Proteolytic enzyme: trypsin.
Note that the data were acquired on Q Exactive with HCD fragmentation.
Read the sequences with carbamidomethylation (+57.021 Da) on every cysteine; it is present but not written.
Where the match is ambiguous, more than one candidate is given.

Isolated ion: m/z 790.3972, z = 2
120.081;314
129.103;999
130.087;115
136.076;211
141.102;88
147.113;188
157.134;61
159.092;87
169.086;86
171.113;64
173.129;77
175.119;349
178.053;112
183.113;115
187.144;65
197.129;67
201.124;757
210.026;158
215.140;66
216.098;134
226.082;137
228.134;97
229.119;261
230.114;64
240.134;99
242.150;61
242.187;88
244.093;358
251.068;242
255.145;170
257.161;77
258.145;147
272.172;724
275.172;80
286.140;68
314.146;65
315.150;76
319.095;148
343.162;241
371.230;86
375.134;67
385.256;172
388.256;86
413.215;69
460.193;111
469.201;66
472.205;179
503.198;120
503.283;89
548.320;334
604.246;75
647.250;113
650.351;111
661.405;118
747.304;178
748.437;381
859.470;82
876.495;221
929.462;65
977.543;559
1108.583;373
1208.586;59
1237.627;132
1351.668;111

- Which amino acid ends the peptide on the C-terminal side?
  Arginine (R).

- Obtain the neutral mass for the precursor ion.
  1578.780 Da, which is the difference m/z − 1.00728 multiplied by 2.

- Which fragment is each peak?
  175.119  y1 +R
272.172  y2 +P
385.256  y3 +I
548.320  y4 +Y
661.405  y5 +I
748.437  y6 +S
876.495  y7 +Q
977.543  y8 +T
1108.583  y9 +M
1237.627  y10 +E
1351.668  y11 +N
229.119  b2 +DI
343.162  b3 +N
472.205  b4 +E
255.145  y2-17
859.470  y7-17
201.124  a2
216.098  int(QS)
226.082  int(NE-18)
228.134  int(IN)
230.114  int(TQ)
244.093  int(NE)
375.134  int(NEM)
136.076  immonium Y

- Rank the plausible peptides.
  DINEMTQSIYIPR
Estimated probability: 99%
Alternative assignments: none

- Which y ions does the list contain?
  y1, y2, y3, y4, y5, y6, y7, y8, y9, y10 and y11.

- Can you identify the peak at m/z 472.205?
  The peak at m/z 472.205 is assigned to b4, which represents the first 4 residues (DINE), charge 1+.

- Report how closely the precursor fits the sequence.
  Referenced to the computed m/z of 790.3929, the error is +5.5 ppm.

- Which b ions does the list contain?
  b2, b3 and b4.